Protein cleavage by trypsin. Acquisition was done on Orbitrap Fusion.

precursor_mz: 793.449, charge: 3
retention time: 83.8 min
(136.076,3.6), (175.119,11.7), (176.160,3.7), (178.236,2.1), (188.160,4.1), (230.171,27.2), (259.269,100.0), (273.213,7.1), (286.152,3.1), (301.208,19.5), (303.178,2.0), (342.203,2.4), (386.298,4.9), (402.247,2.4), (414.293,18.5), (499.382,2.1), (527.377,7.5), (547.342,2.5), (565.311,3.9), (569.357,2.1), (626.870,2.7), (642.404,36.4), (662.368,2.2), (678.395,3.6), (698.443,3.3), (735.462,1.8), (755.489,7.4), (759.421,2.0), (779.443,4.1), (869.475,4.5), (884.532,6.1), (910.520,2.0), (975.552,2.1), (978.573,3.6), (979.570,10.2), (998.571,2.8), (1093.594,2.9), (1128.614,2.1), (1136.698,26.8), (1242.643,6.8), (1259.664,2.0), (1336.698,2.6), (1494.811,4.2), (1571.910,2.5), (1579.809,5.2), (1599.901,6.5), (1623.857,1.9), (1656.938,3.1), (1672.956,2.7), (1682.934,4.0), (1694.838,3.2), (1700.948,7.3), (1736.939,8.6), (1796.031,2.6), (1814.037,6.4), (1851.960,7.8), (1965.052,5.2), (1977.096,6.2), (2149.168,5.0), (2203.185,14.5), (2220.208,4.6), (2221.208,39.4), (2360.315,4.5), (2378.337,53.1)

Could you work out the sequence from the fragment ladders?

Since the precursor at m/z 793.449 has charge 3+, its neutral mass is 2377.325 Da.

From the C-terminus, the y series, with water plus one proton (19.018) as its origin:
y1 175.119: +156.101 = R
y2 303.178: +128.059 = Q
y3 402.247: +99.069 = V
y4 565.311: +163.064 = Y
y5 678.395: +113.084 = L/I
y6 779.443: +101.048 = T
y7 1136.698: +357.255 = K(+229.16)
y? 1494.811: +358.113 = a stretch of undetermined residues
y? 1623.857: +129.046 = E
y? 1736.939: +113.082 = L/I
y? 1851.960: +115.021 = D
y? 1965.052: +113.092 = L/I
From the final y ion to the whole peptide (MH+): 413.28 = tentatively A + L/I, after taking off the terminal +229.16, order unknown

The b series is read from the N-terminus and starts from a proton (1.007):
b1 301.208: +300.201 = A with the terminal +229.16
b2 414.293: +113.085 = L/I
b3 527.377: +113.084 = L/I
b4 642.404: +115.027 = D
b5 755.489: +113.085 = L/I
b6 884.532: +129.043 = E
b7 998.571: +114.039 = N
b9 1242.643: +244.072 = tentatively D + E, or M(+15.99) + P, order unknown
b10 1599.901: +357.258 = K(+229.16)
b11 1700.948: +101.047 = T
b12 1814.037: +113.089 = L/I
b13 1977.096: +163.059 = Y
The last b ion falls 383.23 short of MH+ minus water, which corresponds to a stretch of undetermined residues

What the steps support is (tmt)-ALLDLEN(244.072 Da)K(tmt)TLYVQR; they leave the rest open. L stands for leucine or isoleucine, which have the same mass.

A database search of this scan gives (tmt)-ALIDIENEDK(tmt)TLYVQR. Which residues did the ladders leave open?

Gap 244.072 -> ED (244.070)
Total: 2377.326 Da calculated, 2377.325 Da from the precursor.

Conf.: very high, 99%
Peak annotations: 175.12 y1; 303.18 y2; 402.25 y3; 565.31 y4; 678.40 y5; 779.44 y6; 1136.70 y7; 1494.81 y10; 1623.86 y11; 1736.94 y12; 1851.96 y13; 1965.05 y14; 301.21 b1; 414.29 b2; 527.38 b3; 642.40 b4; 755.49 b5; 884.53 b6; 998.57 b7; 1242.64 b9; 1599.90 b10; 1700.95 b11; 1814.04 b12; 1977.10 b13; 286.15 y2-NH3; 1682.93 b11-H2O; 1796.03 b12-H2O; 273.21 a1; 386.30 a2; 499.38 a3; 1571.91 a10; 1672.96 a11; 2378.34 p; 342.20 int. LID; 735.46 int. K(tmt)TLY; 136.08 imm. Y; 230.17 whole tag